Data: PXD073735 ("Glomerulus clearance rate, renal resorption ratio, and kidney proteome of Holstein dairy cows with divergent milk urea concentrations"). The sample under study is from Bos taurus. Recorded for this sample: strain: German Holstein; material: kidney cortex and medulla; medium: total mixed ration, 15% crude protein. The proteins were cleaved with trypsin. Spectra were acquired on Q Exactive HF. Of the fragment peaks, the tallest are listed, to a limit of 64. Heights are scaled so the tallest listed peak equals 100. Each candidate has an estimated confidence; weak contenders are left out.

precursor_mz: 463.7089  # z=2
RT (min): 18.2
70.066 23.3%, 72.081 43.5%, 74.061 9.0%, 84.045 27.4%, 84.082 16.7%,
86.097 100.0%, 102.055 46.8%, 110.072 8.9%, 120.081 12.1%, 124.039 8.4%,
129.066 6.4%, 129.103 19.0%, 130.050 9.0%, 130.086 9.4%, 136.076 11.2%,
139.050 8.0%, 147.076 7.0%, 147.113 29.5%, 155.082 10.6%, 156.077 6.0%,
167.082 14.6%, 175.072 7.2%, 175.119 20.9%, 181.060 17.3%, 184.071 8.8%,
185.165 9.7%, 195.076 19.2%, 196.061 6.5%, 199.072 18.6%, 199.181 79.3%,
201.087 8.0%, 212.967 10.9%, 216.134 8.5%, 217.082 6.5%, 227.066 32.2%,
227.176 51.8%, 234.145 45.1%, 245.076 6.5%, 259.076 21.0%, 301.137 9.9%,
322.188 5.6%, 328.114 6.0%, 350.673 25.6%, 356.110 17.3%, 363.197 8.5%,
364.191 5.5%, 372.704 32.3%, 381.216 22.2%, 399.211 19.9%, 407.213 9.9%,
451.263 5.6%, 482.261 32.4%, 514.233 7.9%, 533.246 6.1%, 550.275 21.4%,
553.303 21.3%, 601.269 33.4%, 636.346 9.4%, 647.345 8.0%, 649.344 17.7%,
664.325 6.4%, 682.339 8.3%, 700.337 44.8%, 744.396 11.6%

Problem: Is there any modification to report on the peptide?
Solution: No, there is none to report.

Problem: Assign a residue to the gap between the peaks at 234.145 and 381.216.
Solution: A difference of 147.071 is observed; it matches phenylalanine (F), residue mass 147.068.

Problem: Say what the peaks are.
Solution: imm T at 74.061 | imm E-H2O at 84.045 | imm K-NH3 at 84.082 | a1 at 102.055 | imm F at 120.081 | y1-H2O at 129.103 | y1-NH3 at 130.086 | y1 at 147.113 | y2-H2O at 216.134 | a2 at 217.082 | b2-H2O at 227.066 | y2 at 234.145 | b2 at 245.076 | b3-H2O at 356.110 | y3-H2O at 363.197 | y3-NH3 at 364.191 | y3 at 381.216 | y4 at 482.261 | y5 at 553.303 | y6-H2O at 664.325 | y6 at 682.339

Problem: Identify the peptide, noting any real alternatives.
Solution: EDEATFSK - 99%

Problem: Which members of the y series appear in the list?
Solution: y1, y2, y3, y4, y5 and y6.

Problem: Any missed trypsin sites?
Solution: No missed sites.